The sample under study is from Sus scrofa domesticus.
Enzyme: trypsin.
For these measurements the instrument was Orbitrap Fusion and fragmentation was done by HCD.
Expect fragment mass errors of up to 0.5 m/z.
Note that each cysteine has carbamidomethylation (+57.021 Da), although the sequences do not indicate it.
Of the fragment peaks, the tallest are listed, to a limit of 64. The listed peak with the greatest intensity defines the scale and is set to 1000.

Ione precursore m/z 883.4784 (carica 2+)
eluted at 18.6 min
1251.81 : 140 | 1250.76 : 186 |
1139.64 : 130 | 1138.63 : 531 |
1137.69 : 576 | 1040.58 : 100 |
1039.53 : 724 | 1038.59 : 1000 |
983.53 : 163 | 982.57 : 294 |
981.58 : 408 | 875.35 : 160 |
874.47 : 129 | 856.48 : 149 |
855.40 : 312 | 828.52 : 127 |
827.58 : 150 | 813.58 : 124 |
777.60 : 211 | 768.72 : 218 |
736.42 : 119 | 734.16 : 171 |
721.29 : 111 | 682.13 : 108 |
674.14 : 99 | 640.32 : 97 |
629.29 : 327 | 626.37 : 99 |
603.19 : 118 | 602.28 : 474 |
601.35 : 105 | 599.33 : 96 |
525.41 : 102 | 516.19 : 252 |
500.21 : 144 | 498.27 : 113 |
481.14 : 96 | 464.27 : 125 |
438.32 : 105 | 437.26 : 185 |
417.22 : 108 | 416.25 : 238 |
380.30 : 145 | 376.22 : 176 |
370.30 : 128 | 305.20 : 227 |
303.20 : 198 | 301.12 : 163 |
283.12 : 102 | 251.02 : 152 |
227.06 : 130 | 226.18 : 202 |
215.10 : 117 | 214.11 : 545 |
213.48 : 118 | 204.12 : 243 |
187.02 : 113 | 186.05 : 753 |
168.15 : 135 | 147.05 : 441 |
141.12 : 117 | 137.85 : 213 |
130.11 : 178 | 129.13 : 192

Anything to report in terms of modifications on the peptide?
No, nothing to report.

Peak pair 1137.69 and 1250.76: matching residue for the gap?
The difference is 113.07, which corresponds to leucine or isoleucine (L/I), residue mass 113.08.

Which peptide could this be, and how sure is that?
- NVSSQIVGPGPKPEASAK [0.99]

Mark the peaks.
129.13 = y1-18; 147.05 = y1; 186.05 = a2; 214.11 = b2; 283.12 = b3-18; 301.12 = b3; 305.20 = y3; 376.22 = y4; 498.27 = b5-18; 516.19 = b5; 601.35 = a6; 602.28 = y6; 603.19 = y6 iso1; 629.29 = b6; 827.58 = y8; 874.47 = p-18(2+); 981.58 = y10; 982.57 = y10 iso1; 1038.59 = y11; 1039.53 = y11 iso1; 1137.69 = y12; 1250.76 = y13; 1251.81 = y13 iso1

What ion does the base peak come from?
m/z: 1038.59 | Ion: y11 | Description: the last 11 residues (GPGPKPEASAK), charge 1+

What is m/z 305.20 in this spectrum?
The ion y3 accounts for m/z 305.20: the last 3 residues (SAK), charge 1+.